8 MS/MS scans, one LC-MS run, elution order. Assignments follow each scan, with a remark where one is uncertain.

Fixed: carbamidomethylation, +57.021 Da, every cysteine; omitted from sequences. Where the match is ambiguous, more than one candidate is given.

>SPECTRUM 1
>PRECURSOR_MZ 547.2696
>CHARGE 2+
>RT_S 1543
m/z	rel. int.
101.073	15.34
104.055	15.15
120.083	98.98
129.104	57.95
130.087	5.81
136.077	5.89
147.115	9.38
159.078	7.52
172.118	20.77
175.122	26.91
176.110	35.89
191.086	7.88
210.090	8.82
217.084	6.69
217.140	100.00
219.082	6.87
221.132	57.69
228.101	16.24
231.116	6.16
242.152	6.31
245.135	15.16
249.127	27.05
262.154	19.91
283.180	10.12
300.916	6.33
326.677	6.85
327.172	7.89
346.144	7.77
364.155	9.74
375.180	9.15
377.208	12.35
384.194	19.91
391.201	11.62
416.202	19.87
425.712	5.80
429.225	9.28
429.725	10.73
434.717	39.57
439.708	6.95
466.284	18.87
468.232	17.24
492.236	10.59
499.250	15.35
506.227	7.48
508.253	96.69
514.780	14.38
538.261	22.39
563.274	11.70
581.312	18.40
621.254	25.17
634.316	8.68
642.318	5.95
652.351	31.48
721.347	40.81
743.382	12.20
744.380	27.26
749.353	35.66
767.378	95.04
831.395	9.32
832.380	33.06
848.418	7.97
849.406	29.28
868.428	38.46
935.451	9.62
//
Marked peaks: y1 at 147.115, y3 at 377.208, y4 at 492.236, y5 at 563.274, y6 at 634.316, y7 at 721.347, y8 at 849.406, b2 at 245.135, y1-H2O at 129.104, y1-NH3 at 130.087, y8-H2O at 831.395, y8-NH3 at 832.380, y8-H2O++ at 416.202, a2 at 217.140, p-H2O++ at 538.261, immonium Q at 101.073, immonium M at 104.055
First choice: MIQSAADTEK (0.99)
PTMs: none
Theoretical neutral mass: 1092.5121 Da
Protein match: Glycerol kinase (glpK, A0AAW9JWY8)
Precursor neutral mass: 1092.525 Da
Order not shown by the fragments: M1-I2, T8-E9

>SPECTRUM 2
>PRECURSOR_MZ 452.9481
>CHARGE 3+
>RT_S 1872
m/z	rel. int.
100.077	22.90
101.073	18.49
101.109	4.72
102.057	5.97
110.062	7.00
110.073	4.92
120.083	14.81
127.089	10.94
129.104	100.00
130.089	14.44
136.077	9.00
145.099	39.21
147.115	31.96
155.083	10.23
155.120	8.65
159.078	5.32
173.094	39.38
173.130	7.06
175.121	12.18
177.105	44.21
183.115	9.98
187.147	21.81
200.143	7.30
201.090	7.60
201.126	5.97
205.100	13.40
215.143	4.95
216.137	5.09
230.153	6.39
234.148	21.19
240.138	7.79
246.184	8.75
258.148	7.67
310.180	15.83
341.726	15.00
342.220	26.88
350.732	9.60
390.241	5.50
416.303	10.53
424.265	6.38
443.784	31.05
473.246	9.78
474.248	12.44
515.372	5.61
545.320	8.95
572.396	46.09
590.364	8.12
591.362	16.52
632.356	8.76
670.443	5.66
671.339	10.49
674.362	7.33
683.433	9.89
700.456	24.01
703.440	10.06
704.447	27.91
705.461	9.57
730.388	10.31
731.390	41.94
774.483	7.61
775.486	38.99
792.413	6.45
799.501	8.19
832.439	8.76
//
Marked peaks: y1 at 147.115, y2 at 246.184, y7 at 799.501, b2 at 201.090, y1-NH3 at 130.089, a2 at 173.094
First choice: AETKKPTLIEVK (0.90)
PTMs: none
Theoretical neutral mass: 1355.8024 Da
Precursor neutral mass: 1355.822 Da
Order not shown by the fragments: A1-E2, T3-K5, P6-E10

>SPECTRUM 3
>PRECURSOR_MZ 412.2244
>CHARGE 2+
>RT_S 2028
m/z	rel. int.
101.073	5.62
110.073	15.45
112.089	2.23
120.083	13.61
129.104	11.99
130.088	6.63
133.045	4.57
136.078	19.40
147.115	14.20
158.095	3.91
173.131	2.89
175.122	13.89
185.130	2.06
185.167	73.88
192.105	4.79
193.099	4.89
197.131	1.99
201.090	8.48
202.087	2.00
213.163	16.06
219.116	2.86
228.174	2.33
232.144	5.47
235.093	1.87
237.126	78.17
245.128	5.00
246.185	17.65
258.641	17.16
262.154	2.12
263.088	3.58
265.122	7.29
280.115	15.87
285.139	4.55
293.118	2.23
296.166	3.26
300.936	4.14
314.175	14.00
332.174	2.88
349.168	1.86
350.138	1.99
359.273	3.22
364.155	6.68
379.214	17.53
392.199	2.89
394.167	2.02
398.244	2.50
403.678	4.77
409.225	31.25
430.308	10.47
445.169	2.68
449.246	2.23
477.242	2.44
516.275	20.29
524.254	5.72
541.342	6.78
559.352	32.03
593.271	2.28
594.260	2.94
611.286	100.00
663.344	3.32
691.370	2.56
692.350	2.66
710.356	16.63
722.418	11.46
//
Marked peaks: y1 at 175.122, y2 at 262.154, y3 at 409.225, y4 at 524.254, y5 at 611.286, y6 at 710.356, b2 at 213.163, y1-NH3 at 158.095, y2-NH3 at 245.128, y3-NH3 at 392.199, y5-H2O at 593.271, y5-NH3 at 594.260, y6-H2O at 692.350, a2 at 185.167, internal-SDF at 350.138, immonium R-NH3 at 112.089, immonium F at 120.083
First choice: LVSDFSR (0.99)
PTMs: none
Theoretical neutral mass: 822.4236 Da
Protein match: histidine kinase (walK, A0AAW9JX07)
Precursor neutral mass: 822.434 Da
Order not shown by the fragments: none
Probable co-eluting peptide: TYEAIVK (2+), giving y1 at 147.115, y2 at 246.185, b2 at 265.122, b3 at 394.167, y4 at 430.308, y5 at 559.352, y6 at 722.418

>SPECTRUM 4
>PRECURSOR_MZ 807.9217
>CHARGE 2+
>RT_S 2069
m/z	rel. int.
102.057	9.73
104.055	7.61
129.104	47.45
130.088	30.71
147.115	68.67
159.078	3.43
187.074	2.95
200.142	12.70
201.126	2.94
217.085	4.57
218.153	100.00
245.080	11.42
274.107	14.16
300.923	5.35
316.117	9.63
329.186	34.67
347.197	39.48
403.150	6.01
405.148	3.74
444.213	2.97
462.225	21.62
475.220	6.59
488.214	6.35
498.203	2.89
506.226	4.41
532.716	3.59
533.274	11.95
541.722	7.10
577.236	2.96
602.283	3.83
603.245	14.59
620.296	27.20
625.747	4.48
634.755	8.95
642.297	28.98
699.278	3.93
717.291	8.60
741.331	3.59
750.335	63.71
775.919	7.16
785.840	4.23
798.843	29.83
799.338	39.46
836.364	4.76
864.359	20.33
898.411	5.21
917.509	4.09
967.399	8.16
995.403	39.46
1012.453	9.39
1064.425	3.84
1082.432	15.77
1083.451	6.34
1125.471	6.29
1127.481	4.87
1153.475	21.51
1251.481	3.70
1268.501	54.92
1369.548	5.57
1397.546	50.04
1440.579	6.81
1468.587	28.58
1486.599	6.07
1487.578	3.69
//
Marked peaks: y1 at 147.115, y2 at 218.153, y9 at 917.509, y1-H2O at 129.104, y1-NH3 at 130.088, y2-NH3 at 201.126, immonium M at 104.055
First choice: M[Oxidation]TAQHILVADEATAK (0.60)
Precursor neutral mass: 1613.829 Da

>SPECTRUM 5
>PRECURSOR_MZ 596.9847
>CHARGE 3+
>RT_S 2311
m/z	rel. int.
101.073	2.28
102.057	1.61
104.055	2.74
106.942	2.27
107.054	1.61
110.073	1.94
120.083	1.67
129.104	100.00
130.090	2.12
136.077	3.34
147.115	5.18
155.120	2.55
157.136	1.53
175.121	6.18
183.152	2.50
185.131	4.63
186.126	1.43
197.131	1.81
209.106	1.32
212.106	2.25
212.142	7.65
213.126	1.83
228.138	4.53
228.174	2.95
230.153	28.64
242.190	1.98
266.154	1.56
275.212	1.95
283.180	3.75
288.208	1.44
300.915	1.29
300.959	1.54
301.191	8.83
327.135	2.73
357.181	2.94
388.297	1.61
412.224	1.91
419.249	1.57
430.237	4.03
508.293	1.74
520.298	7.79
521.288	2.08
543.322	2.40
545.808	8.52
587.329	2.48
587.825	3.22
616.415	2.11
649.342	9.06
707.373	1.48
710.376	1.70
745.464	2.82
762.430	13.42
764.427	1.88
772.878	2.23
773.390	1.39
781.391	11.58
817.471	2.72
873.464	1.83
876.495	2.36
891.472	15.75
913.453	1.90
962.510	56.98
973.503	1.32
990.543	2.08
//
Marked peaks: y1 at 147.115, y2 at 275.212, y3 at 388.297, y5 at 616.415, y7 at 876.495, y8 at 990.543, y14++ at 781.391, b2 at 228.174, b9 at 913.453, y1-H2O at 129.104, y1-NH3 at 130.090, y7-NH3++ at 430.237, y14-NH3++ at 772.878, immonium E at 102.057, immonium M at 104.055
First choice: KVPNDSSANMEDILKK (0.90)
PTMs: none
Theoretical neutral mass: 1787.9087 Da
Protein match: PTS system mannose-specific EIIAB component (RAK27_14615, A0AAW9JTM5)
Precursor neutral mass: 1787.932 Da
Order not shown by the fragments: K1-V2, P3-A8, M10-E11, D12-I13
Probable co-eluting peptide: TKAELETMIR (2+), giving y1 at 175.121, b2 at 230.153, y2 at 288.208, b3 at 301.191, y3 at 419.249, y4 at 520.298, b5 at 543.322, y5 at 649.342, y6 at 762.430, y7 at 891.472, y8 at 962.510

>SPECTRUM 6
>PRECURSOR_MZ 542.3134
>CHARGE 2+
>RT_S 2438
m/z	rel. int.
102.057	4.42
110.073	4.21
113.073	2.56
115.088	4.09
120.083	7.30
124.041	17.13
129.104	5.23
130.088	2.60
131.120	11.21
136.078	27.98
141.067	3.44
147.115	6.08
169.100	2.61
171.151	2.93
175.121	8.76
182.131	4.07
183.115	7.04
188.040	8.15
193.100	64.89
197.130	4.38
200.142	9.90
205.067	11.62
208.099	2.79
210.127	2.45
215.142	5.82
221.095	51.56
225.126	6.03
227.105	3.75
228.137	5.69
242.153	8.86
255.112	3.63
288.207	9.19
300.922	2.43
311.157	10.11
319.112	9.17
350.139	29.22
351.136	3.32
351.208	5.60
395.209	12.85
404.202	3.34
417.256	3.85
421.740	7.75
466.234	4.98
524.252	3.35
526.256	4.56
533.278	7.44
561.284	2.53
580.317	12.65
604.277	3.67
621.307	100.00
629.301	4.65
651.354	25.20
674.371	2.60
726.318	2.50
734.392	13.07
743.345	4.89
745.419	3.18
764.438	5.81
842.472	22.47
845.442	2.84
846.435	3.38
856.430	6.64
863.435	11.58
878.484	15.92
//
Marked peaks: y1 at 147.115, y7 at 745.419, y8 at 842.472, y8++ at 421.740, b2 at 242.153, y1-H2O at 129.104, y1-NH3 at 130.088, y2-H2O at 200.142, b2-NH3 at 225.126, immonium E at 102.057
First choice: LQPALEDVAK (0.90)
PTMs: none
Theoretical neutral mass: 1082.5972 Da
Protein match: BMP family protein (RAK27_09345, A0AAW9JQV6)
Precursor neutral mass: 1082.612 Da
Order not shown by the fragments: L1-Q2, A4-A9
Probable co-eluting peptide: GM[Oxidation]NLAYELR (2+), giving y1 at 175.121, b2 at 205.067, y2 at 288.207, b3 at 319.112, y4 at 580.317, y5 at 651.354, y6 at 764.438, y7 at 878.484

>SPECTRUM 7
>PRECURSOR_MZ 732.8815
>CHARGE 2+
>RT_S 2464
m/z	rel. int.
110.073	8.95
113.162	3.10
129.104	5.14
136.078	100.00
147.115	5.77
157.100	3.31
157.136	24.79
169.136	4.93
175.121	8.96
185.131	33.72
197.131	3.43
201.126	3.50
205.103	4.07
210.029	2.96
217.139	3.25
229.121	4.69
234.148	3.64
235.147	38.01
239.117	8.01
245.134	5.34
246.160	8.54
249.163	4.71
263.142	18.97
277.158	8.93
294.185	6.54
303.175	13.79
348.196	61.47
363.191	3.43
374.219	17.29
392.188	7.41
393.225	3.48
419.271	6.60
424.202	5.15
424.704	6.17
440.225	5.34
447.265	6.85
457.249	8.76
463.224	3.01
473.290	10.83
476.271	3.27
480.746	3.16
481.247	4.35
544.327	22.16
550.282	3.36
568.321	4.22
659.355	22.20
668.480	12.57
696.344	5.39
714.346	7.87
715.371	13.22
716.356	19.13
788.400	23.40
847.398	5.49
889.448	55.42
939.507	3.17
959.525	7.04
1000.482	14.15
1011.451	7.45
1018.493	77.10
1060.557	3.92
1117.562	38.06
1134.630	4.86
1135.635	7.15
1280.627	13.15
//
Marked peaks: y1 at 175.121, y2 at 246.160, y3 at 374.219, y4 at 473.290, y5 at 544.327, y6 at 659.355, y7 at 788.400, y8 at 889.448, y9 at 1018.493, y10 at 1117.562, y11 at 1280.627, b2 at 185.131, b3 at 348.196, b4 at 447.265, y9-H2O at 1000.482, y10-H2O++ at 550.282, a2 at 157.136, a4 at 419.271, internal-VE-CO at 201.126, internal-VE at 229.121, internal-YV-CO at 235.147, internal-LY-CO at 249.163, internal-YV at 263.142, internal-LY at 277.158, internal-YVE at 392.188, immonium Y at 136.078
First choice: ALYVETEDAVQAR (0.99)
PTMs: none
Theoretical neutral mass: 1463.7256 Da
Protein match: DNA-directed RNA polymerase subunit epsilon (rpoY, A0AAW9KDR6)
Precursor neutral mass: 1463.748 Da
Order not shown by the fragments: A1-L2

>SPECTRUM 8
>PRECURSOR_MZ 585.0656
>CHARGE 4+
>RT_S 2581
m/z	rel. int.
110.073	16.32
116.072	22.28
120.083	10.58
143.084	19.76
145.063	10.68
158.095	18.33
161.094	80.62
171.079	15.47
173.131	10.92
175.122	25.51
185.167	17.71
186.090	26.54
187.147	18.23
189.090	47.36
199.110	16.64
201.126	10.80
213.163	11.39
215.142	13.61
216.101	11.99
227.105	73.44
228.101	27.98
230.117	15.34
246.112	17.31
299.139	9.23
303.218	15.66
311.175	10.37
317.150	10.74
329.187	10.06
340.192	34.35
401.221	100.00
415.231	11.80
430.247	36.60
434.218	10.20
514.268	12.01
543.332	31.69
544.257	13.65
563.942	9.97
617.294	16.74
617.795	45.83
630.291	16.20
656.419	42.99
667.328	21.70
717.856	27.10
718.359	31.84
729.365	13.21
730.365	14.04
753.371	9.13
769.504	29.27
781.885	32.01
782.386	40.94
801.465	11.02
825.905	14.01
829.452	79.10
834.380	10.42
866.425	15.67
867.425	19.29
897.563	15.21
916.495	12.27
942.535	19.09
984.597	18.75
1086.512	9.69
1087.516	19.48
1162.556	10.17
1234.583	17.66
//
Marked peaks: y1 at 175.122, y2 at 303.218, y7 at 801.465, y8 at 916.495, b2 at 215.142, y1-NH3 at 158.095, y3-NH3 at 401.221, b7-NH3 at 718.359, a2 at 187.147, immonium H at 110.073
First choice: LTASHQPTETIEIDGINVDKR (0.90)
PTMs: none
Theoretical neutral mass: 2336.1972 Da
Protein match: Response regulator transcription factor (RAK27_11260, A0AAW9K4X4)
Precursor neutral mass: 2336.233 Da
Order not shown by the fragments: L1-T2, A3-I13, G15-D19

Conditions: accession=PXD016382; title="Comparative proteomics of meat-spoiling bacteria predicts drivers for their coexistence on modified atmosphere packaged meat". Sample details: material: bacterial cells; medium: meat simulation medium; time: exponential growth phase. The enzyme used for digestion was trypsin. Instrument used: Q Exactive HF-X. Fragmentation used: HCD.